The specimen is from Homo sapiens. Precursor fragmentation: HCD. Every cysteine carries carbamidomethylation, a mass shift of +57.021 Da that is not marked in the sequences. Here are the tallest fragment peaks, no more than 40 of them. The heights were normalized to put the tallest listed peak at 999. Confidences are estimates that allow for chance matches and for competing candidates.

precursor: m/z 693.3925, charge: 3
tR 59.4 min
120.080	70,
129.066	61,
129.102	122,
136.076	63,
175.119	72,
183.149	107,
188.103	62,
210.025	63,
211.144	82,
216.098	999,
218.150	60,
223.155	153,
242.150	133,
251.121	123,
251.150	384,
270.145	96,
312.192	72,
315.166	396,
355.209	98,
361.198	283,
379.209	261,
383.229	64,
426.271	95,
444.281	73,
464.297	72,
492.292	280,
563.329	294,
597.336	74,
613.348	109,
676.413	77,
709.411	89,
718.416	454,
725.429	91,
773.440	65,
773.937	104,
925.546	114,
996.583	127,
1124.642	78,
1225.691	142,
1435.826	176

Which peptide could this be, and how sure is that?
TNVLSQPLTQATVKLEHAK (0.99)

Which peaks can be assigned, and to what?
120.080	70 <unassigned>,
129.066	61 <unassigned>,
129.102	122 <y1-H2O>,
136.076	63 <unassigned>,
175.119	72 <unassigned>,
183.149	107 <int(PL-CO)>,
188.103	62 <a2>,
210.025	63 <unassigned>,
211.144	82 <int(PL)>,
216.098	999 <b2>,
218.150	60 <y2>,
223.155	153 <unassigned>,
242.150	133 <unassigned>,
251.121	123 <unassigned>,
251.150	384 <unassigned>,
270.145	96 <unassigned>,
312.192	72 <int(PLT)>,
315.166	396 <b3>,
355.209	98 <y3>,
361.198	283 <unassigned>,
379.209	261 <unassigned>,
383.229	64 <unassigned>,
426.271	95 <unassigned>,
444.281	73 <unassigned>,
464.297	72 <unassigned>,
492.292	280 <unassigned>,
563.329	294 <unassigned>,
597.336	74 <y5>,
613.348	109 <y11++>,
676.413	77 <unassigned>,
709.411	89 <y13-H2O++>,
718.416	454 <y13++>,
725.429	91 <y6>,
773.440	65 <y14-H2O++>,
773.937	104 <y14-NH3++>,
925.546	114 <y8>,
996.583	127 <y9>,
1124.642	78 <y10>,
1225.691	142 <y11>,
1435.826	176 <y13>

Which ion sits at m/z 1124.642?
m/z 1124.642: y10, the last 10 residues (QATVKLEHAK), charge 1+.

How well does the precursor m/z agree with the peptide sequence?
Calculated m/z: 693.3917; error: +1.2 ppm.